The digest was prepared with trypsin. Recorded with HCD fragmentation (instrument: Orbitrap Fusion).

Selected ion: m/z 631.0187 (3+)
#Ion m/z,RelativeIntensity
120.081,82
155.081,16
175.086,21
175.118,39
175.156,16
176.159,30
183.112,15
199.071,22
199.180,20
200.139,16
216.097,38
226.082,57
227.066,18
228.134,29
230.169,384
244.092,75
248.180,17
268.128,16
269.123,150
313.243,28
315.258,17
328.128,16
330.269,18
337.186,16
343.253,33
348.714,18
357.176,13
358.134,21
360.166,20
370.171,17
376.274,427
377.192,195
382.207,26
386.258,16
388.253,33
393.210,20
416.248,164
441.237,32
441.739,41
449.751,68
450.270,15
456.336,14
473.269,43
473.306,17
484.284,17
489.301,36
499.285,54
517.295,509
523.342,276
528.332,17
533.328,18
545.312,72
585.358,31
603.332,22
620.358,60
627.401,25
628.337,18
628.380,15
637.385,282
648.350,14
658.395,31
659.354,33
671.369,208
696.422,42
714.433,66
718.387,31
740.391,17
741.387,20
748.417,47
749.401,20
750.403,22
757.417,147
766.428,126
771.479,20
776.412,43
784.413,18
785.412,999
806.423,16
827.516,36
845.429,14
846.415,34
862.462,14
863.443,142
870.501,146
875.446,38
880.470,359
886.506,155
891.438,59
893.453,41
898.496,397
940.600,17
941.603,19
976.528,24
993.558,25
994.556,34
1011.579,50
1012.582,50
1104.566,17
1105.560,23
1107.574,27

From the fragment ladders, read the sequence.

The precursor, m/z 631.0187 with charge state 3+, has neutral mass 1890.034 Da.

Reading the y ions from the C-terminus, with water plus a proton (19.018) as the start:
y1 376.274: +357.256 = K(+229.16)
y2 523.342: +147.068 = F
y3 637.385: +114.043 = N
y4 766.428: +129.043 = E
y5 880.470: +114.042 = N
y6 993.558: +113.088 = L/I
Remaining mass between the last y ion and MH+: 897.48 = a gap of unknown composition

Take a proton (1.007) as the start and read the b series from the N-terminus:
b1 416.248: +415.241 = W with the terminal +229.16
b2 517.295: +101.047 = T
b4 671.369: +154.074 = possibly G + P
b5 785.412: +114.043 = N
b6 898.496: +113.084 = L/I
b7 1011.579: +113.083 = L/I

Putting the steps together: [TMT6plex]-WT{154.074}NLLNENFK[TMT6plex]. This is not a full sequence. Read L as L or I.

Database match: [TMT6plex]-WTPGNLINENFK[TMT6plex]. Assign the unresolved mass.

PG accounts for the 154.074 gap (calc. 154.074).
Whole peptide: calculated 1890.041 Da, measured 1890.034.

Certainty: almost certain, 99%
Fragment annotation: 120.08 is immonium F, 155.08 is internal-PG, 200.14 is internal-NL-CO, 216.10 is internal-NE-CO, 226.08 is internal-NE-H2O, 228.13 is internal-NL, 230.17 is tag ion, 244.09 is internal-NE, 269.12 is internal-PGN, 357.18 is internal-INE, 358.13 is internal-NEN, 370.17 is internal-TPGN, 376.27 is y1+, 382.21 is internal-PGNL, 388.25 is a1+, 416.25 is b1+, 489.30 is a2+, 499.29 is b2-H2O+, 517.30 is b2+, 523.34 is y2+, 545.31 is y7-NH3++, 620.36 is y3-NH3+, 637.39 is y3+, 671.37 is b4+, 748.42 is y4-H2O+, 749.40 is y4-NH3+, 757.42 is a5+, 766.43 is y4+, 785.41 is b5+, 862.46 is y5-H2O+, 863.44 is y5-NH3+, 870.50 is a6+, 880.47 is y5+, 898.50 is b6+, 976.53 is y6-NH3+, 993.56 is y6+, 994.56 is b7-NH3+, 1011.58 is b7+, 1012.58 is b7+ iso1